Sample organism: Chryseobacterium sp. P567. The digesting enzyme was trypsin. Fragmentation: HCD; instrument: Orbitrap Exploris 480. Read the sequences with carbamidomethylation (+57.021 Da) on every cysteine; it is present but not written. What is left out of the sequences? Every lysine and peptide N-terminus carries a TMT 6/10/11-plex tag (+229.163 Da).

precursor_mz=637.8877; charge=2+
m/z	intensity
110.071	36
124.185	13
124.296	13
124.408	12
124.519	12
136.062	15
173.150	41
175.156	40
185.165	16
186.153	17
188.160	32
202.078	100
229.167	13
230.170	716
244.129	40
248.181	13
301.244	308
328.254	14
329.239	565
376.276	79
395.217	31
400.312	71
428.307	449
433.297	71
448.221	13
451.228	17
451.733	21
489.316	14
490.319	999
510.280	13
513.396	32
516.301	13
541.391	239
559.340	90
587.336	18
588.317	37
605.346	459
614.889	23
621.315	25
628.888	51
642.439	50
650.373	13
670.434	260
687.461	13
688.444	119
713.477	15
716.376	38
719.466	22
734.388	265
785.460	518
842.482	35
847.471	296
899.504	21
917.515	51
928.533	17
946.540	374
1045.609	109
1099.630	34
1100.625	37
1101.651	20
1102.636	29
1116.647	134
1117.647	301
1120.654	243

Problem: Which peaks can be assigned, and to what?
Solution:
376.276,y1
433.297,y2
490.319,y3
605.346,y4
734.388,y5
847.471,y6
946.540,y7
329.239,b1
428.307,b2
541.391,b3
670.434,b4
785.460,b5
842.482,b6
899.504,b7
587.336,y4-H2O
588.317,y4-NH3
716.376,y5-H2O
928.533,y7-H2O
301.244,a1
400.312,a2
513.396,a3
642.439,a4
628.888,prec-H2O^2
230.170,cleaved tag

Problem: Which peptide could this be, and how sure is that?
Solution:
- VVLEN(deam)GGK, probability 99%

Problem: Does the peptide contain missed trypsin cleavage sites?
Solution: Zero missed sites.